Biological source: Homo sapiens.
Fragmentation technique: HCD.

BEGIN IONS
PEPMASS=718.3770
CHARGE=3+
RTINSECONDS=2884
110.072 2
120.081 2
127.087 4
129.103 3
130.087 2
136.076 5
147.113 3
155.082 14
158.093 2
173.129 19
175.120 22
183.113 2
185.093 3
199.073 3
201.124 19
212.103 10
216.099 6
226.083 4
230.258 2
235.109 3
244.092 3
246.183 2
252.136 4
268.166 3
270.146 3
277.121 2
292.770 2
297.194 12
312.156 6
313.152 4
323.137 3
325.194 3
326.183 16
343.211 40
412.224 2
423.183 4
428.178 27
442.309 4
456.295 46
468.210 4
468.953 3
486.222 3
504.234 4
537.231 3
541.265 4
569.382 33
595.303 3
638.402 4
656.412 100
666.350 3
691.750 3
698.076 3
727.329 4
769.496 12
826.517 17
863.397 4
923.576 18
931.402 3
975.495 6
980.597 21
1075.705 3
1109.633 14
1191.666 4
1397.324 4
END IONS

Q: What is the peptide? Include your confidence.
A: LSSSEPSQDIEGPGLSILPAR, probability 0.99

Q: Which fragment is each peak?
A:
- y(1), 175.12
- y(3), 343.21
- y(4), 456.30
- y(5), 569.38
- y(6), 656.41
- y(7), 769.50
- y(8), 826.52
- y(9), 923.58
- y(10), 980.60
- y(11), 1109.63
- b(2), 201.12
- b(5), 504.23
- b(9), 931.40
- y(1)-NH3, 158.09
- y(3)-NH3, 326.18
- y(6)-H2O, 638.40
- b(2)-H2O, 183.11
- b(3)-H2O, 270.15
- b(5)-H2O, 486.22
- a(2), 173.13
- GP-CO internal, 127.09
- GP internal, 155.08
- PS internal, 185.09
- GPG internal, 212.10
- SQ internal, 216.10
- QD internal, 244.09
- PGL internal, 268.17
- PSQ internal, 313.15
- PSQD internal, 428.18
- PSQDI internal, 541.27

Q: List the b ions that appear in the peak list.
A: b2, b5 and b9.

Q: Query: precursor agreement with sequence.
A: The calculated m/z is 718.3743, so the error is +3.7 ppm.

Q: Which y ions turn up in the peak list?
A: y1, y3, y4, y5, y6, y7, y8, y9, y10 and y11.

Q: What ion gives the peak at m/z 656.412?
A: m/z 656.412, ion y(6), the last 6 residues (SILPAR), charge 1+.